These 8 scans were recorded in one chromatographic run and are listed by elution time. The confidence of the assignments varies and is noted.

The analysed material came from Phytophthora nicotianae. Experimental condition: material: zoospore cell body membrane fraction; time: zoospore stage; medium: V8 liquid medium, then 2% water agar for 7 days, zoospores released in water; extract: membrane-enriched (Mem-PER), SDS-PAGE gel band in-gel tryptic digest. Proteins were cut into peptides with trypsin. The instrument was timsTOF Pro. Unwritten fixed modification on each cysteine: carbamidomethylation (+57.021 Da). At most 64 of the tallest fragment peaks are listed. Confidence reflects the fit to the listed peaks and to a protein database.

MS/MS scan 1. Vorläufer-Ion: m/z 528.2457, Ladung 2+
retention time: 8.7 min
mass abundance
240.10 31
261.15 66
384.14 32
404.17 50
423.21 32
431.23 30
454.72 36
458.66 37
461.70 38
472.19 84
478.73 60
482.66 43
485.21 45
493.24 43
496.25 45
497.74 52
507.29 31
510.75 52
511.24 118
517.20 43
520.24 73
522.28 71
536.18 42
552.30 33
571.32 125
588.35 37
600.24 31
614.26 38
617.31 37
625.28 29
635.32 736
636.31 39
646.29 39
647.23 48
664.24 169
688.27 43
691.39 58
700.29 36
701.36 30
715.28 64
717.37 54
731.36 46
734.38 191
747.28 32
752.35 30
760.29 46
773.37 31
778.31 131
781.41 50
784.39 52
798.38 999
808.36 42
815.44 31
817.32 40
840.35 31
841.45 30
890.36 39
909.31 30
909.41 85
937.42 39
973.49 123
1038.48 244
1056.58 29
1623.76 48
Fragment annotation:
m/z 261.15: y_3
m/z 635.32: y_6
m/z 798.38: y_7
m/z 571.32: y_6-64
m/z 734.38: y_7-64
m/z 909.41: y_8-17
m/z 240.10: b_2-18
m/z 517.20: b_4-18
m/z 664.24: b_5-18
m/z 778.31: b_6-17
m/z 496.25: prec-64^2+
Sequence: EQYNM(ox)LGGK
How sure: likely, 70%
Neutral mass: 1054.477 Da

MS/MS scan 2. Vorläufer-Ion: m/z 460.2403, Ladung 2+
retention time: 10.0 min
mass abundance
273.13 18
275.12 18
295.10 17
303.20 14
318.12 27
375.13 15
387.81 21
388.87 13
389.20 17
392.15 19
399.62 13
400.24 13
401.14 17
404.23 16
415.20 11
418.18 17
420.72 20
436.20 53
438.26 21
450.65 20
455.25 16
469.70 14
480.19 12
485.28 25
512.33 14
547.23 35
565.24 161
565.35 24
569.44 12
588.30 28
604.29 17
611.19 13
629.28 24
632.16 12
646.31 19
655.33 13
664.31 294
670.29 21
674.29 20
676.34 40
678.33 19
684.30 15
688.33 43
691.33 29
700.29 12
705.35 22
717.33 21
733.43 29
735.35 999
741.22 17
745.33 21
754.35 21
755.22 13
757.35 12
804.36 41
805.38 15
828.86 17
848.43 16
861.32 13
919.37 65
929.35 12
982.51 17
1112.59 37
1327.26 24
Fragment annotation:
m/z 436.20: y_3
m/z 565.24: y_4
m/z 664.31: y_5
m/z 735.35: y_6
m/z 848.43: y_7
m/z 318.12: y_2-17
m/z 418.18: y_3-18
m/z 547.23: y_4-18
m/z 717.33: y_6-18
Sequence: AIAVETCR
How sure: very likely, 95%
PTMs: only the fixed ones
Theoretical neutral mass: 918.4593 Da
Explained intensity: 60%
Backbone bonds with an ion: 5 of 7
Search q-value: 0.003
Neutral mass: 918.466 Da
Order not shown by the fragments: T6-R8

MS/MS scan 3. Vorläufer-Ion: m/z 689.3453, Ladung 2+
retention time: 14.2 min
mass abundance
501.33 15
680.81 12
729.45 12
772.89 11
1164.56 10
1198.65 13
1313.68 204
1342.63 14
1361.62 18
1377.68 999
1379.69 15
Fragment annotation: -
Sequence: unidentified
Neutral mass: 1376.676 Da

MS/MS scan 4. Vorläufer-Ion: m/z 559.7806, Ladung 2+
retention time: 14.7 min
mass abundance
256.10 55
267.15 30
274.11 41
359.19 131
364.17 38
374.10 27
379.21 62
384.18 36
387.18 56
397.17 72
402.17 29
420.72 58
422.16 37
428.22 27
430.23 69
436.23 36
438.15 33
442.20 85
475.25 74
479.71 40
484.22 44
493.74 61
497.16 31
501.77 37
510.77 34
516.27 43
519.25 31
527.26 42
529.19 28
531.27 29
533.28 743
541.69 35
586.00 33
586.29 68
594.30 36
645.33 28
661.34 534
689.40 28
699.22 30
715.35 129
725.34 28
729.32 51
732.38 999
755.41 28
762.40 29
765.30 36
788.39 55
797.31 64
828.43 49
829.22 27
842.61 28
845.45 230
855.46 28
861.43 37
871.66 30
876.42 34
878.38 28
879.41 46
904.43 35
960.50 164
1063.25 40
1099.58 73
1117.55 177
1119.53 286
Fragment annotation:
m/z 379.21: y_3
m/z 436.23: y_4
m/z 533.28: y_5
m/z 267.15: y_5^2+
m/z 661.34: y_6
m/z 732.38: y_7
m/z 845.45: y_8
m/z 960.50: y_9
m/z 274.11: b_3
m/z 387.18: b_4
m/z 586.29: b_6
m/z 715.35: y_7-17
m/z 828.43: y_8-17
m/z 256.10: b_3-18
m/z 359.19: a_4
Sequence: ASDIAQPGGFR
How sure: near certain, 98%
PTMs: none
Theoretical neutral mass: 1117.5516 Da
Explained intensity: 59%
Backbone bonds with an ion: 7 of 10
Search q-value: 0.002
Neutral mass: 1117.547 Da
Order not shown by the fragments: A1-S2, G9-R11

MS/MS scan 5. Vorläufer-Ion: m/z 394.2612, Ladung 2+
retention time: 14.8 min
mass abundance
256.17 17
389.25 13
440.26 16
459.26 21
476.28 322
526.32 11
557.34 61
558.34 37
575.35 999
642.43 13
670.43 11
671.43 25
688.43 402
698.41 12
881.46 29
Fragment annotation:
m/z 389.25: y_3
m/z 476.28: y_4
m/z 575.35: y_5
m/z 688.43: y_6
m/z 459.26: y_4-17
m/z 557.34: y_5-18
m/z 670.43: y_6-18
Sequence: VLVSTIR
How sure: very likely, 90%
PTMs: none
Theoretical neutral mass: 786.4963 Da
Explained intensity: 92%
Backbone bonds with an ion: 4 of 6
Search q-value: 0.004
Neutral mass: 786.508 Da
Order not shown by the fragments: T5-R7

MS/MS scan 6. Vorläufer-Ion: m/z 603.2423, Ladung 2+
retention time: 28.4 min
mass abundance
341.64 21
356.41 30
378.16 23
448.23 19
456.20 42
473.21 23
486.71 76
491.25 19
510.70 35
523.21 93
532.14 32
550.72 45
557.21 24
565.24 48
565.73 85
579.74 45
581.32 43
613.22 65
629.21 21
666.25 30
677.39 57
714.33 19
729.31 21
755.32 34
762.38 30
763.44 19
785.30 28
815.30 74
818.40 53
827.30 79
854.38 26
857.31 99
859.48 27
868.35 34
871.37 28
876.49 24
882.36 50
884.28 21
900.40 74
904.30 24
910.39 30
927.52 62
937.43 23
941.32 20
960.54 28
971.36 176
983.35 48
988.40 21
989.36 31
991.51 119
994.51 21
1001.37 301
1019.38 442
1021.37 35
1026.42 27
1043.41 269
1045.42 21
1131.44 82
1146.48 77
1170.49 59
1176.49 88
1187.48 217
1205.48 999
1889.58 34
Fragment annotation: -
Sequence: no peptide assigned
Neutral mass: 1204.470 Da

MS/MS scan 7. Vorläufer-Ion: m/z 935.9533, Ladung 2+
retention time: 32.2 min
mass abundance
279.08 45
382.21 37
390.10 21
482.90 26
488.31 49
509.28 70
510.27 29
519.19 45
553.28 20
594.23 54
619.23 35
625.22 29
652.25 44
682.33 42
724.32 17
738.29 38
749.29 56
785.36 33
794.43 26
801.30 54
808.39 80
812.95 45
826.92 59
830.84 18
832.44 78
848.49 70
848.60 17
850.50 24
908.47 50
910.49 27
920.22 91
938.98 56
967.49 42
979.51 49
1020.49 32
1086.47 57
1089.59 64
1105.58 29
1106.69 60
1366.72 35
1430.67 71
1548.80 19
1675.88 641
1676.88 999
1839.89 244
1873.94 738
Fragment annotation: -
Sequence: unknown
Neutral mass: 1869.892 Da

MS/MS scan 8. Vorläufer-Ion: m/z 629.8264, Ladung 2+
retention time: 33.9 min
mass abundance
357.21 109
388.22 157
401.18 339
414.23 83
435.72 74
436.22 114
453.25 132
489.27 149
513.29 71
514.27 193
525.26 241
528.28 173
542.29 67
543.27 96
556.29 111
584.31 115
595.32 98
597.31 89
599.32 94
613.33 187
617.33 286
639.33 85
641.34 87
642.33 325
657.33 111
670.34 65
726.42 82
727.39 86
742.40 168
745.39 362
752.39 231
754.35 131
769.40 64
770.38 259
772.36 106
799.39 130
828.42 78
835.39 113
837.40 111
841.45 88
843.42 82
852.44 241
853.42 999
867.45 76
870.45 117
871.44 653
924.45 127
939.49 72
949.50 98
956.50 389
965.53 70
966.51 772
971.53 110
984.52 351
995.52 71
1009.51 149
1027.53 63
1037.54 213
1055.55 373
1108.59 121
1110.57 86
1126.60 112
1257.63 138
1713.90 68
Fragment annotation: -
Sequence: none found
Neutral mass: 1257.638 Da